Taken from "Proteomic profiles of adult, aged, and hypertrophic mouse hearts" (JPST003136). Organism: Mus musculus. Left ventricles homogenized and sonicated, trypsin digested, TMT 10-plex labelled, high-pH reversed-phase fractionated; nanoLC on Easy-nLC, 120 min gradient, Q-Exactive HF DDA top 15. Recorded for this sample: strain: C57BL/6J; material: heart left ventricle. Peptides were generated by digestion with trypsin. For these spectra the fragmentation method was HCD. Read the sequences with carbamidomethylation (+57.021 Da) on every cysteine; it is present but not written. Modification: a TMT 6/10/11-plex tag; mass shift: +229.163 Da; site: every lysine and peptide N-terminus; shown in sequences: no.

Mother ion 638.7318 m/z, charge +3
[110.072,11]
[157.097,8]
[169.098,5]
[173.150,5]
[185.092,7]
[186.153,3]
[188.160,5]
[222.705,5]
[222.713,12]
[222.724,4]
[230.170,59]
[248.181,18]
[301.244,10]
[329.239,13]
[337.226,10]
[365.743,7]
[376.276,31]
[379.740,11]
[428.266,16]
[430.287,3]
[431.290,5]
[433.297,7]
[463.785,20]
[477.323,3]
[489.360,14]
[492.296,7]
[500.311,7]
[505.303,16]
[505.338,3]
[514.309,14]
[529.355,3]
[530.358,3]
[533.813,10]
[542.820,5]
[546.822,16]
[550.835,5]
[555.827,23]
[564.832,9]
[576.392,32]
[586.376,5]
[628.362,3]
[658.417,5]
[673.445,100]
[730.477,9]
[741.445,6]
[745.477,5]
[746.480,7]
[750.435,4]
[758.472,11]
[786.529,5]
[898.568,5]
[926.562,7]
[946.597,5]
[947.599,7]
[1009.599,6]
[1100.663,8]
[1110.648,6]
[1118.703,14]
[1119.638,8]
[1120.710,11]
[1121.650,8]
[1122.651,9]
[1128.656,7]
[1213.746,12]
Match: RASTLPATTLPSLK (very high, 99%)
PTMs: only the fixed ones | Formula: C80[13C]8H154N20[15N]2O24 | Mass error: +1.1 ppm | Matched intensity: 62% | Bonds covered: 9 of 13 | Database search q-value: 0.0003 | Protein match: Nascent polypeptide-associated complex subunit alpha, muscle-specific form (Naca, P70670) | Neutral mass: 1913.174 Da | Residues whose order the peaks leave open: R1-L5
Annotated peaks:
  376.276 y1+
  489.360 y2+
  576.392 y3+
  673.445 y4+
  337.226 y4++
  786.529 y5+
  758.472 b5+
  379.740 b5++
  428.266 b6++
  926.562 b7+
  463.785 b7++
  514.309 b8++
  1128.656 b9+
  564.832 b9++
  628.362 b4-NH3+
  741.445 b5-NH3+
  1009.599 b8-H2O+
  505.303 b8-H2O++
  1110.648 b9-H2O+
  555.827 b9-H2O++
  730.477 a5+
  898.568 a7+
  1100.663 a9+
  157.097 PS-CO internal
  169.098 PA internal
  185.092 PS internal
  230.170 cleaved tag